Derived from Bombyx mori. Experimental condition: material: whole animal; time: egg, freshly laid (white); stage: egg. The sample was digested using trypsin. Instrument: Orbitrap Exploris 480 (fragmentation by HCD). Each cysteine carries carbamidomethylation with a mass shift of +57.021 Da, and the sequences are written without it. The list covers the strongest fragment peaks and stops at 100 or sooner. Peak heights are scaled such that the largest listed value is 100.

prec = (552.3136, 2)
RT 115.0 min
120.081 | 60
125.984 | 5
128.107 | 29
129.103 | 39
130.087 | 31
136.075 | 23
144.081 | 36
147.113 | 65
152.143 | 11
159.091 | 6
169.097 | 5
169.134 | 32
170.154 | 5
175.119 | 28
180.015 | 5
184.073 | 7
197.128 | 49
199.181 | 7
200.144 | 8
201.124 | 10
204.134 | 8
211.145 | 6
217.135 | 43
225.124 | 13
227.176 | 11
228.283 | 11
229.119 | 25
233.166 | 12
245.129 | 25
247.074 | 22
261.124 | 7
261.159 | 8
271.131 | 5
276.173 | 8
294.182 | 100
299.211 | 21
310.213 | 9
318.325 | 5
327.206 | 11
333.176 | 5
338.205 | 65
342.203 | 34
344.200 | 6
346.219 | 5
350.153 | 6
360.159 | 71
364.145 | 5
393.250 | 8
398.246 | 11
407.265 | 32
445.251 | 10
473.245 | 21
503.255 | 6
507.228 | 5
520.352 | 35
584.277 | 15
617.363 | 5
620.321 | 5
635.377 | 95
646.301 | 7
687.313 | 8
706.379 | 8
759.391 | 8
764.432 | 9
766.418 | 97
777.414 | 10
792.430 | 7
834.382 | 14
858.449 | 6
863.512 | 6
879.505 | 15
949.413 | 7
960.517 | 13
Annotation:
120.081,imm F
129.103,y_1-H2O
130.087,y_1-NH3
147.113,y_1
197.128,a_2
199.181,int LL-CO
201.124,int DL-CO
225.124,b_2
227.176,int LL
229.119,int DL
233.166,int LF-CO
247.074,int MD
261.159,int LF
276.173,y_2-H2O
294.182,y_2
310.213,a_3
338.205,b_3
342.203,int DLL
360.159,int LMD
407.265,y_3
473.245,int LLMD
520.352,y_4
584.277,b_5
617.363,y_5-H2O
635.377,y_5
766.418,y_6
792.430,b_7-H2O
879.505,y_7
Top hit: (pyro)-QLLMDLLFK
Posterior probability: 0.99
Also possible: n/a
PTMs: cyclisation to pyroglutamate on the N-terminus
Formula: C53H86N10O13S
Monoisotopic mass: 1102.6097 Da
Error: +2.7 ppm
Cleavages seen: 7 of 8
Order taken from the database: Q1-L2